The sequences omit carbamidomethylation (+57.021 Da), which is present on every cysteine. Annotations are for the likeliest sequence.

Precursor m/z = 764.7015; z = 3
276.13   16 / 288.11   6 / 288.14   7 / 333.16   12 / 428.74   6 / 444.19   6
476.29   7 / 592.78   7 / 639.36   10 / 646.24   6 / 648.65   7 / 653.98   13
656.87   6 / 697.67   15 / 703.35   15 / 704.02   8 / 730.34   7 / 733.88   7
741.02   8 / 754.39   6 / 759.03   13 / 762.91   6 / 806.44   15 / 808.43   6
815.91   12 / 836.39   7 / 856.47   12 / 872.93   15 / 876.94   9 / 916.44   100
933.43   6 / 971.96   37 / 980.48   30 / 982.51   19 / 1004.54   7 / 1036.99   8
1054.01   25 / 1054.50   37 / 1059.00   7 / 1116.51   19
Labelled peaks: {"FQ internal": 276.13, "b3": 333.16, "b4-NH3": 444.19, "y4": 476.29, "y5": 639.36, "b6-NH3": 646.24, "y17 3+": 653.98, "b13-H2O 2+": 703.35, "y13 2+": 733.88, "y19 3+": 741.02, "precursor-NH3 3+": 759.03, "y15 2+": 872.93, "y16 2+": 916.44, "y17-NH3 2+": 971.96, "y17 2+": 980.48, "y18 2+": 1054.01, "y18 2+ M+1": 1054.50}
Proposed peptide: ANFQSDYGAVLEKDDYMVVK
Match probability: 45%
Close rivals: ANFQSDYGAVIEKDDYMVVK, probability 45%

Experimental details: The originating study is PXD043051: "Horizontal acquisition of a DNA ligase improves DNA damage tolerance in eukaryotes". The sample derives from Adineta vaga. The sample: material: whole animal soluble protein extract. Protease for the digest: trypsin. The instrument used was timsTOF Pro.